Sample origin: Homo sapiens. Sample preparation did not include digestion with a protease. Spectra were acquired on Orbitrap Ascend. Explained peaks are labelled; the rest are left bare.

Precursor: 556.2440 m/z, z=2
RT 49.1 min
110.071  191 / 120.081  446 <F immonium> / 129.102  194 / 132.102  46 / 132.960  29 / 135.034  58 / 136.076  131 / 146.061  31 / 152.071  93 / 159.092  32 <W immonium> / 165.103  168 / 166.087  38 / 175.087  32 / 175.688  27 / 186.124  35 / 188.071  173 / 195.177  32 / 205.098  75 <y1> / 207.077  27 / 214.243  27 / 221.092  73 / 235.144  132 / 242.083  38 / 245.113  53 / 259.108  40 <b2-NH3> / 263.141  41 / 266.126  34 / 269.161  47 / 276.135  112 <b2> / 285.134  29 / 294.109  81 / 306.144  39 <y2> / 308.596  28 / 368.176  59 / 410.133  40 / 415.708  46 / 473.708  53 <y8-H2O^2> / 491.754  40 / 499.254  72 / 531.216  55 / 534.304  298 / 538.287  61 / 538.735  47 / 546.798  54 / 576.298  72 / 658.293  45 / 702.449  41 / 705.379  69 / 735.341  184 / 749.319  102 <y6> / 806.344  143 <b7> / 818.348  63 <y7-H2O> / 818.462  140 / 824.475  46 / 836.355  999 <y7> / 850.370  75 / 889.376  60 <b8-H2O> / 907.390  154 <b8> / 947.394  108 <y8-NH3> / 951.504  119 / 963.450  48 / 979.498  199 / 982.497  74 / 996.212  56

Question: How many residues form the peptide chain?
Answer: The peptide is 9 residues long.

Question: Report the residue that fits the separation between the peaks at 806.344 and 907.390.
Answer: Peak-to-peak difference 101.046; matches threonine (T), residue mass 101.048.

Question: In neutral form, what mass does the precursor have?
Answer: Computed: 1110.473 Da. Method: (m/z − 1.00728) × 2.

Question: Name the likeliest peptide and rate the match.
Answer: FQSGRDDTW (0.99)

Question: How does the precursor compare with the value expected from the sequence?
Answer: The calculated m/z comes out at 556.2438, for an error of +0.4 ppm.

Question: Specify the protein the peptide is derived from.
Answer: Exocyst complex component 2 (EXOC2, Q96KP1), residues 433 to 441.